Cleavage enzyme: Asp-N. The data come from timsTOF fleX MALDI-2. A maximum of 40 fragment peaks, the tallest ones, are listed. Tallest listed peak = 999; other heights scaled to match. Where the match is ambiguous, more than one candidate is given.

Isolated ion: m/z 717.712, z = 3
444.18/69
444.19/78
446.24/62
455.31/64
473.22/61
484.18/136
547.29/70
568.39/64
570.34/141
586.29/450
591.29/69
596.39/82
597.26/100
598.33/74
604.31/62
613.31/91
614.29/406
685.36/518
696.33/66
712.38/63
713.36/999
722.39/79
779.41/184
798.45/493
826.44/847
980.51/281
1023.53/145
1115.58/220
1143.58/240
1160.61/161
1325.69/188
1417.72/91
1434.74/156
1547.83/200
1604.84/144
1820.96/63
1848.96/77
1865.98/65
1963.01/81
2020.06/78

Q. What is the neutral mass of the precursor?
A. 2150.114 Da, calculated as (m/z − 1.00728) × 3.

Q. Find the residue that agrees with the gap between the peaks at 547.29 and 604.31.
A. The residue matching the gap of 57.02 is glycine (G), residue mass 57.02.

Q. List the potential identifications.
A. {"DDGRGLVLPGYKYLGPFNGL": "99%"}

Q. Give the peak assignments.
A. b7 at 713.36; b8 at 826.44; a7 at 685.36; a8 at 798.45; a6 at 586.29; b6 at 614.29; b10 at 980.51; b11 at 1143.58; a11 at 1115.58; b14 at 1547.83; y12 at 1325.69; b13 at 1434.74; b15 at 1604.84; b5-NH3 at 484.18; b6-NH3 at 597.26; b13-NH3 at 1417.72; b18 at 1963.01; int PGYKYL at 722.39; b17 at 1848.96; y5 at 547.29; b4 at 444.18; b7-NH3 at 696.33; a17 at 1820.96; int PGYK at 446.24; y6 at 604.31

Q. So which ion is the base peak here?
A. At m/z 713.36: b7, corresponding to the first 7 residues (DDGRGLV), charge 1+.

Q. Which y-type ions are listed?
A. y5, y6 and y12.

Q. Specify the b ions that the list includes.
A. b4, b6, b7, b8, b10, b11, b13, b14, b15, b17 and b18.

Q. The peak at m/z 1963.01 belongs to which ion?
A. m/z 1963.01 = b18; the first 18 residues (DDGRGLVLPGYKYLGPFN), charge 1+.